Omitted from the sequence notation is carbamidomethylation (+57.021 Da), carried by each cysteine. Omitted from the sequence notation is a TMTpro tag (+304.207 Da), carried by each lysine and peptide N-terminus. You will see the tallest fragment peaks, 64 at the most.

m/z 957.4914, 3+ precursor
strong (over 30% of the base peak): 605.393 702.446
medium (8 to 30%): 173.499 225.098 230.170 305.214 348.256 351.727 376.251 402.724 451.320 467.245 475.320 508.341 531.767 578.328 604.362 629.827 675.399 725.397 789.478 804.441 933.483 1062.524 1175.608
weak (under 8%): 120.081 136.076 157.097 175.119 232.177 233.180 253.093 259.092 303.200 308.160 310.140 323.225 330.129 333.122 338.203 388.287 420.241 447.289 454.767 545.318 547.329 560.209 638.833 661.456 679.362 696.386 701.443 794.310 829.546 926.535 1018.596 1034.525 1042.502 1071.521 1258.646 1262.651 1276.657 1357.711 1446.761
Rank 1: AVEAEEELTVAYGYDHSPPGK - 0.99
Elemental formula: C116[13C]14H198N26[15N]4O42 | Mass error: -3.7 ppm | Share of listed intensity explained: 67% | Cleavages seen: 16 of 20 | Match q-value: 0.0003 | Source protein: Histone-lysine N-methyltransferase SETD7 (Setd7, A0A8I6A0F7) | Position in protein: 325-345 | Order not fixed by the main ion series: V10-A11, Y12-D15
Fragment annotation:
imm(Y): 136.076
internal-HS: 225.098
internal-DH: 253.093
internal-EE: 259.092
y3 2+: 303.200
cleaved tag: 305.214
internal-EAE: 330.129
a1: 348.256
y4 2+: 351.727
b1: 376.251
y1: 451.320
y6-H2O 2+: 454.767
b2: 475.320
y2: 508.341
b3: 604.362
y3: 605.393
b4: 675.399
y4: 702.446
y5: 789.478
b5: 804.441
y6: 926.535
b6: 933.483
a7: 1034.525
b7: 1062.524
b8: 1175.608
b9-H2O: 1258.646
b9: 1276.657
b10-H2O: 1357.711
b11: 1446.761

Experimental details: Species of origin: Rattus norvegicus. Conditions of this sample: material: whole brain. The digest was prepared with trypsin. The instrument was Orbitrap Fusion, and the fragmentation method was HCD.